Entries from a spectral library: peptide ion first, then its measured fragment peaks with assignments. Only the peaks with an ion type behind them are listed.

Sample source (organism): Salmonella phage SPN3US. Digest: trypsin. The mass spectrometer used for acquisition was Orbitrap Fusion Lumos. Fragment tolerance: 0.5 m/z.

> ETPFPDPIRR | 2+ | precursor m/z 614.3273
(120.08, 466) = immonium F, (175.15, 3318) = y1, (203.15, 635) = a2, (213.16, 1292) = b2-18, (231.16, 698) = b2, (310.13, 1448) = b3-18, (328.20, 492) = b3, (331.24, 535) = y2,
(377.25, 2568) = y6(2+), (457.19, 4004) = b4-18, (458.20, 375) = b4-18 iso1, (475.20, 471) = b4, (499.35, 7544) = y8(2+), (523.38, 446) = y4-18, (524.35, 1224) = y4-17, (541.35, 9312) = y4,
(542.29, 885) = y4 iso1, (549.84, 3958) = y9(2+), (605.47, 10000) = prec-18(2+), (639.42, 405) = y5-17, (656.33, 467) = y5, (687.23, 600) = b6, (736.39, 1978) = y6-17, (753.40, 2357) = y6,
(754.44, 371) = y6 iso1, (883.46, 371) = y7-17, (900.45, 391) = y7, (980.55, 394) = y8-17, (997.52, 995) = y8, (1053.49, 677) = b9
Confidence: 99%

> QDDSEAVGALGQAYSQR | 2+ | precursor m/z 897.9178
(175.09, 4056) = y1, (244.01, 1384) = b2, (390.28, 1670) = y3, (428.09, 1392) = b4-18, (446.20, 1079) = b4, (553.29, 1776) = y4, (557.22, 1397) = b5-18, (624.42, 1435) = y5,
(628.09, 1902) = b6-18, (646.28, 1348) = b6, (809.36, 4877) = y7, (810.36, 1335) = y7 iso1, (889.02, 5104) = prec-18(2+), (922.40, 2921) = y8, (993.42, 2582) = y9, (1050.49, 10000) = y10,
(1149.57, 3769) = y11, (1150.55, 1723) = y11 iso1, (1220.57, 2292) = y12
Confidence: 99%

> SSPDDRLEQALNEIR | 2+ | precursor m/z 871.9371
(147.08, 1794) = a2, (157.17, 1570) = b2-18 or y1-18, (175.04, 5767) = y1 or b2, (244.22, 1702) = a3, (254.12, 997) = b3-18, (270.17, 1440) = y2-18, (272.21, 1124) = b3, (288.15, 5601) = y2,
(369.21, 1296) = b4-18, (417.21, 1573) = y3, (531.27, 1453) = y4, (621.35, 6138) = y10(2+), (644.29, 1033) = y5, (658.28, 1304) = b6, (678.78, 10000) = y11(2+), (697.38, 1205) = y6-18,
(715.39, 1511) = y6, (843.40, 1583) = y7, (862.75, 3521) = prec-18(2+), (900.42, 2307) = b8, (972.47, 1164) = y8, (1085.46, 1508) = y9
Confidence: 99%

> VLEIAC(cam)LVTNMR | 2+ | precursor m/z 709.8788
(157.12, 412) = y1-18, (175.09, 1155) = y1, (185.20, 6313) = a2, (213.19, 5747) = b2, (306.19, 779) = y2, (314.21, 886) = a3, (342.20, 6260) = b3, (420.17, 1194) = y3,
(427.20, 1440) = a4, (438.27, 820) = y7-18(2+) or b4-17, (455.24, 1243) = b4, (521.20, 3933) = y4, (526.28, 760) = b5, (620.28, 4053) = y5, (686.28, 754) = b6, (733.34, 3191) = y6,
(799.33, 584) = b7, (893.36, 6807) = y7, (894.34, 497) = y7 iso1, (964.40, 10000) = y8, (965.47, 1107) = y8 iso1, (1077.47, 4138) = y9, (1078.41, 482) = y9 iso1, (1206.51, 3162) = y10
Confidence: 99%

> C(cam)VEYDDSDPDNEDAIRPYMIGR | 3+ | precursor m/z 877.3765
(133.12, 551) = a1, (136.08, 856) = immonium Y, (175.17, 2202) = y1, (215.15, 996) = y2-17, (232.14, 6411) = y2, (260.09, 2305) = b2, (389.17, 1733) = b3, (390.23, 617) = b3 iso1,
(538.90, 1786) = y9(2+), (617.31, 884) = y16(3+), (717.87, 2046) = y12(2+), (736.28, 986) = y6, (764.24, 578) = b6-18, (775.50, 731) = y13(2+), (813.36, 622) = b14(2+), (824.10, 10000) = y14(2+),
(924.91, 1735) = y16(2+), (982.49, 898) = y17(2+), (1121.47, 511) = y19(2+)
Confidence: 99%